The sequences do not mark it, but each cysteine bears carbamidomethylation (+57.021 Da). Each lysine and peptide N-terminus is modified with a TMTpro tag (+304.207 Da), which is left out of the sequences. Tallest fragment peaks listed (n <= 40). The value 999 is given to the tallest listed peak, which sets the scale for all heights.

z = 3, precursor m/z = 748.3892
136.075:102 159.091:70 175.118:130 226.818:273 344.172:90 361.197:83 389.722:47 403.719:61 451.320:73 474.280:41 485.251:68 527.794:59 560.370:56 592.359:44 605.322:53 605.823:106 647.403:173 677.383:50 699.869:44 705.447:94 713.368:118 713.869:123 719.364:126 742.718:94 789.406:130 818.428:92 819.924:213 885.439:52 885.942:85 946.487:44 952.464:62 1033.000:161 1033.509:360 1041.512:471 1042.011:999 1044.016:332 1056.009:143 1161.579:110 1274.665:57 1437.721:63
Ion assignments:
y1 +R	175.12
y2 +W	361.20
y3 +L	474.28
y4 +M	605.32
y5 +N	719.36
y6 +V	818.43
y7 +Q	946.49
y8 +S	1033.51
y9 +Q	1161.58
y10 +L	1274.67
y11 +Y	1437.72
b3 +SRE	677.38
b4++ +E	403.72
b5++ +Y	485.25
b7++ +LQ	605.82
b9++ +SQ	713.37
b11++ +VN	819.92
b12++ +M	885.44
y2-NH3	344.17
b4-NH3	789.41
b5-NH3	952.46
parent-NH3+++	742.72
imm. Y	136.08
imm. W	159.09
b9++ isotope	713.87
b12++ isotope	885.94
Peptide: SREEYLQSQVNMLWR (0.99)
Mods: only the fixed ones
Error: -1.4 ppm
Intensity explained: 47%
Bond coverage: 12 of 14
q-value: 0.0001
Precursor neutral mass: 2242.146 Da

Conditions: Proteins were cut into peptides with trypsin. Source instrument: Orbitrap Fusion Lumos.